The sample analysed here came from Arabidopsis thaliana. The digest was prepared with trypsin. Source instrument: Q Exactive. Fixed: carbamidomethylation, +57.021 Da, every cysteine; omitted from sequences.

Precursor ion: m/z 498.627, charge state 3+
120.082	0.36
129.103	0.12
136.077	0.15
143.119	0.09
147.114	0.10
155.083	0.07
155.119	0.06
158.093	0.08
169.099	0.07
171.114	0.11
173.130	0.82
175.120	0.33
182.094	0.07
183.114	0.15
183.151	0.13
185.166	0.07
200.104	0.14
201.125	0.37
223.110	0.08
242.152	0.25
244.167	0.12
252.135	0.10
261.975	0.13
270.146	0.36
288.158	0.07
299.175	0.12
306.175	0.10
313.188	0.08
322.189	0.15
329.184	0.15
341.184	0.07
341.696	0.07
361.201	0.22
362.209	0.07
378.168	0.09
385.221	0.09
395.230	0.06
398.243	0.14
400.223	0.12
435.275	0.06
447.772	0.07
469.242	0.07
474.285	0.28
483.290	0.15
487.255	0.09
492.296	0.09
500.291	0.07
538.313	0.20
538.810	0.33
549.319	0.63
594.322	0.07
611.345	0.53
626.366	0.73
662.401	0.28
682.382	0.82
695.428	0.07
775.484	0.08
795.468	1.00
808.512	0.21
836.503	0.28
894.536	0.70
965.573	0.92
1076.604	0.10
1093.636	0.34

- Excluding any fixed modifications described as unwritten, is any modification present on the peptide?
  No.

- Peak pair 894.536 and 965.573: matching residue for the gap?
  The distance between the peaks is 71.037, which fits the residue mass of alanine (A), 71.037.

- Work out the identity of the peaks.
  143.119 internal AV-CO; 158.093 y1-NH3; 171.114 internal AV; 173.130 a2; 175.120 y1; 183.114 b2-H2O; 200.104 internal QA; 201.125 b2; 242.152 internal LQ; 270.146 b3-H2O; 288.158 b3; 299.175 internal QAV; 306.175 y4 2+; 313.188 internal LQA; 322.189 internal LAH; 329.184 internal SLQ; 341.696 y5 2+; 361.201 y2; 400.223 internal SLQA; 435.275 internal LAHL; 447.772 y7 2+; 474.285 y3; 483.290 y8 2+; 538.810 y9-NH3 2+; 594.322 y4-NH3; 611.345 y4; 682.382 y5; 795.468 y6; 894.536 y7; 965.573 y8; 1076.604 y9-NH3; 1093.636 y9

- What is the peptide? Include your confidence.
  {"ISSLQAVLAHLWR": 0.99}